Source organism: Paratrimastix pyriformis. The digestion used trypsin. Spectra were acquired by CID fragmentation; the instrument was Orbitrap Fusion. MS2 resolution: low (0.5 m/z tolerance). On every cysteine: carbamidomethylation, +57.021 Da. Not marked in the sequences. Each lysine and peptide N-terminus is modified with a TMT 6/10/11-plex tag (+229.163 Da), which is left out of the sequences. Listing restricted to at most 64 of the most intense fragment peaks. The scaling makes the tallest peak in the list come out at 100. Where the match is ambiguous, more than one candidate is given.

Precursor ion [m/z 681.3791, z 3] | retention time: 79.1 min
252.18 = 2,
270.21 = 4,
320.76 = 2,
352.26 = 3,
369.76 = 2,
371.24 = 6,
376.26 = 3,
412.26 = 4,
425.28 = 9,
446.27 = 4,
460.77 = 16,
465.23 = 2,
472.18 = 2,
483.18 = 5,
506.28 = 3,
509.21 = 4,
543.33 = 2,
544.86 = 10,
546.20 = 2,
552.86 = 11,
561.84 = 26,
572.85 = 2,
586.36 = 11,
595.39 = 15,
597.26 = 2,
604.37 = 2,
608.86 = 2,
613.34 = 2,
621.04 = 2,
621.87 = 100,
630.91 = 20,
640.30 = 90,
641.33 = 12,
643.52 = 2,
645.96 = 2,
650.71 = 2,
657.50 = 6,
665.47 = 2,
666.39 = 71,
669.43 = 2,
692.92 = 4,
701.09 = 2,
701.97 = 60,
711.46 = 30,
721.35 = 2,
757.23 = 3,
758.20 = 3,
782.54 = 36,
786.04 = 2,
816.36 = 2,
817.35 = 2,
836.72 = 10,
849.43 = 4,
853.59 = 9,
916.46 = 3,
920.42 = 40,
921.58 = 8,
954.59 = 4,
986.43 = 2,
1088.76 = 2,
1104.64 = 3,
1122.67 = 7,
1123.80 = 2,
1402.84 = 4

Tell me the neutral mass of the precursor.
2041.115 Da [(m/z − 1.00728) × 3].

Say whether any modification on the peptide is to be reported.
No reportable modification.

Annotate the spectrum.
371.24: y3, 472.18: y4, 543.33: y5, 640.30: y6, 711.46: y7, 782.54: y8, 853.59: y9, 954.59: y10, 1122.67: y12, 561.84: y12++, 597.26: y13++, 506.28: b2, 721.35: b4, 849.43: b5, 425.28: b5++, 920.42: b6, 460.77: b6++, 1088.76: b8, 544.86: b8++, 595.39: b9++, 630.91: b10++, 666.39: b11++, 1402.84: b12, 701.97: b12++, 786.04: b14++, 836.72: b15++, 1104.64: y12-H2O, 552.86: y12-H2O++, 586.36: b9-H2O++, 621.87: b10-H2O++, 657.50: b11-H2O++, 692.92: b12-H2O++, 641.33: y6 M+1, 921.58: b6 M+1, 1123.80: y12 M+1

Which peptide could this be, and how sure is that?
1. YISQQAPATAAAPATPVR (0.99)